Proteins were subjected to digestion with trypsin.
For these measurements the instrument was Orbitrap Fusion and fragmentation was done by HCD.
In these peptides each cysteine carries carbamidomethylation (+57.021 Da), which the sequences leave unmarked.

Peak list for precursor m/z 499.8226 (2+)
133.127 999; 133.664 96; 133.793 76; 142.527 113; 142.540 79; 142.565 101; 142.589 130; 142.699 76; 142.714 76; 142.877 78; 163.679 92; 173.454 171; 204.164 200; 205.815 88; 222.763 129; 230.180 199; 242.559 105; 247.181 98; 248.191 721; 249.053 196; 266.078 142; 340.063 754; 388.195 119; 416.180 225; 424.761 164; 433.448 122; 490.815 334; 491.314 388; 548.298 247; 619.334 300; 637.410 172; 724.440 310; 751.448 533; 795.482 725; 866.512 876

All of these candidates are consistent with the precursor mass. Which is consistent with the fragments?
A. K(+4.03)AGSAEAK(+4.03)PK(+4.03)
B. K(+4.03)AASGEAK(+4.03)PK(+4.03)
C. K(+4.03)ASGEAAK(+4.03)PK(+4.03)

Candidate B, K(+4.03)AASGEAK(+4.03)PK(+4.03). b and y ions with a match: 8 for A, 10 for B and 8 for C.

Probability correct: 99%
Matched peaks: y2 = 248.191; y6 = 637.410; y7 = 724.440; y8 = 795.482; y9 = 866.512; b2 = 204.164; b6 = 548.298; b7 = 619.334; b8 = 751.448; b9++ = 424.761; y1-H2O = 133.127; y2-H2O = 230.180; prec-H2O++ = 490.815; prec-NH3++ = 491.314